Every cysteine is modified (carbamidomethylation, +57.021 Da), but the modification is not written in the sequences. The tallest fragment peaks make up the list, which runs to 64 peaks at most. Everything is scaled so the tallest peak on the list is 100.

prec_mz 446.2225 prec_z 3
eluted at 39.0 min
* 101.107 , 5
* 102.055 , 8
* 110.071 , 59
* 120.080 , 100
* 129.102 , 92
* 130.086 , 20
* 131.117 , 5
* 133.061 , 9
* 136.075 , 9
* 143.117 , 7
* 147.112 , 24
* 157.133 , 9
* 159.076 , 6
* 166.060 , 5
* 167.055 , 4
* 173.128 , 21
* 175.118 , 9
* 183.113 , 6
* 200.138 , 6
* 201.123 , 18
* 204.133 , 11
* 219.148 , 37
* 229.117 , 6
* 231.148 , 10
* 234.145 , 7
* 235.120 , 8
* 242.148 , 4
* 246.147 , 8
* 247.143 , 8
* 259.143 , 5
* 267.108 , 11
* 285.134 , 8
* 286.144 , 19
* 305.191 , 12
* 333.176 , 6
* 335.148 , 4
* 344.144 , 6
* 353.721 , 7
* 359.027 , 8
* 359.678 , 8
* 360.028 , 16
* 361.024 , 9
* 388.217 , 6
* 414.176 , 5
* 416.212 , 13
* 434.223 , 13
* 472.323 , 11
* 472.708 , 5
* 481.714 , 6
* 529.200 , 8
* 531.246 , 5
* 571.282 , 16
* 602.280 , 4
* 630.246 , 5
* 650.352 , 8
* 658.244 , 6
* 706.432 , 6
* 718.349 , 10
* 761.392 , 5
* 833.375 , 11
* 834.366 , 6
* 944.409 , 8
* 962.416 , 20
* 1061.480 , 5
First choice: KFVEDFHETGK
Confidence: almost certain, 99%
PTMs: none; Monoisotopic mass: 1335.6459 Da; Mass error: -0.2 ppm; Observed mass: 1335.646 Da
Assignments: y1 147.112, y2 204.133, y4 434.223, y5 571.282, y5(2+) 286.144, y6 718.349, y6(2+) 359.678, y7 833.375, y8 962.416, y8(2+) 481.714, y9 1061.480, y9(2+) 531.246, y1-H2O 129.102, y1-NH3 130.086, y4-H2O 416.212, y8-H2O 944.409, y8-H2O(2+) 472.708, b2-NH3 259.143, b5-NH3 602.280, a1 101.107, int(TG) 159.076, int(VE-CO) 201.123, int(FV-CO) 219.148, int(VE) 229.117, int(FV) 247.143, int(HE) 267.108, int(FH) 285.134, int(VED) 344.144, int(FHE) 414.176, int(EDFH) 529.200, imm E 102.055, imm H 110.071, imm F 120.080

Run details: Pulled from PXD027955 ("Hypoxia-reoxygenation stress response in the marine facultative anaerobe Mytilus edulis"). The specimen is from Mytilus edulis. Sample conditions: material: digestive gland mitochondria; extract: phosphoprotein enrichment; treatment: normoxic control. The digestion used trypsin. The spectra were recorded on Q Exactive.